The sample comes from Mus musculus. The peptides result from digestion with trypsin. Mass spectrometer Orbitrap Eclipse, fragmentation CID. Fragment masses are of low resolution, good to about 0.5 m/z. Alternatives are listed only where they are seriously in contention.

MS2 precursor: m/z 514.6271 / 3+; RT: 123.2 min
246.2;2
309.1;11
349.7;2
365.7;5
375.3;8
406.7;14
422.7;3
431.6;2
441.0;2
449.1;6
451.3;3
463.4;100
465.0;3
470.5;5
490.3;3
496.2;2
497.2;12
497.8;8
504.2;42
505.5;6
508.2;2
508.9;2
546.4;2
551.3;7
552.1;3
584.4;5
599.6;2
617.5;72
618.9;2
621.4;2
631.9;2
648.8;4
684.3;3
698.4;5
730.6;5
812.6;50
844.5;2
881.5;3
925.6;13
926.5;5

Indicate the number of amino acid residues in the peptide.
It has 10 residues.

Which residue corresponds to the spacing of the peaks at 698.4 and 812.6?
Gap 114.2: asparagine (N), residue mass 114.0.

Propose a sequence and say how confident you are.
[TMTpro]-VFFNILEEAR (very high)

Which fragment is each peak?
y2+ (246.2) | y5++ (309.1) | y6++ (365.7) | y3+ (375.3) | b4++ (406.7) | y7++ (422.7) | b5++ (463.4) | y8++ (496.2) | y4+ (504.2) | b2+ (551.3) | b2+ M+1 (552.1) | b7++ (584.4) | y5+ (617.5) | b3+ (698.4) | y6+ (730.6) | b4+ (812.6) | y7+ (844.5) | b5+ (925.6) | b5+ M+1 (926.5)

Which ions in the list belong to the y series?
y2, y3, y4, y5, y6, y7 and y8.

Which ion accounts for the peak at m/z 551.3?
mz=551.3; ion=b2+; description=the first 2 residues (VF), charge 1+

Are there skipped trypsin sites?
No.